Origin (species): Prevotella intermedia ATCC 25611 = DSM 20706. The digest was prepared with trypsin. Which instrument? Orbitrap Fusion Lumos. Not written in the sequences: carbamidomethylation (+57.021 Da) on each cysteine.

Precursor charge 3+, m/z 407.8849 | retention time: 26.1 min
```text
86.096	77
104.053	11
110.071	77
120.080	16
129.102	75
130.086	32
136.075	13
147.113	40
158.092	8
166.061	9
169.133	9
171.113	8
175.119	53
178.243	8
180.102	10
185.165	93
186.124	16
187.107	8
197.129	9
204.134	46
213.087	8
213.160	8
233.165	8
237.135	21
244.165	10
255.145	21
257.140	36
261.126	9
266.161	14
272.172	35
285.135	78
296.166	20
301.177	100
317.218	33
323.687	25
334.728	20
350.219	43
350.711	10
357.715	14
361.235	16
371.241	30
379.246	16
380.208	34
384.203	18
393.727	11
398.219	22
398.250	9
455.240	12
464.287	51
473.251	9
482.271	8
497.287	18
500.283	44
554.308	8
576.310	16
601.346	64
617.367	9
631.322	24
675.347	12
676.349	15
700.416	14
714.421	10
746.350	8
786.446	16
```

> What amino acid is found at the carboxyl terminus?
R, that is, arginine.

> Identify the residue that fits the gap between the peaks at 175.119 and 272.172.
The spacing of 97.053 matches proline (P), whose residue mass is 97.053.

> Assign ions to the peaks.
175.119 = y1+ +R, 272.172 = y2+ +P, 371.241 = y3+ +V, 186.124 = y3++, 500.283 = y4+ +E, 631.322 = y5+ +M, 746.350 = y6+ +D, 266.161 = b2+ +HK, 379.246 = b3+ +L, 296.166 = b5++ +PD, 158.092 = y1-NH3+, 255.145 = y2-NH3+, 482.271 = y4-H2O+, 361.235 = b3-H2O+, 86.096 = imm. L/I, 104.053 = imm. M, 110.071 = imm. H

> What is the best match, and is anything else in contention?
HKLPDMEVPR
Estimated confidence: 99%
Runners-up: none
Probably mixed in: LVHFIGK, 2+, precursor 407.25. Ions: 147.113 = y1+, 204.134 = y2+, 213.160 = b2+, 317.218 = y3+, 350.219 = b3+, 464.287 = y4+, 497.287 = b4+, 601.346 = y5+, 700.416 = y6+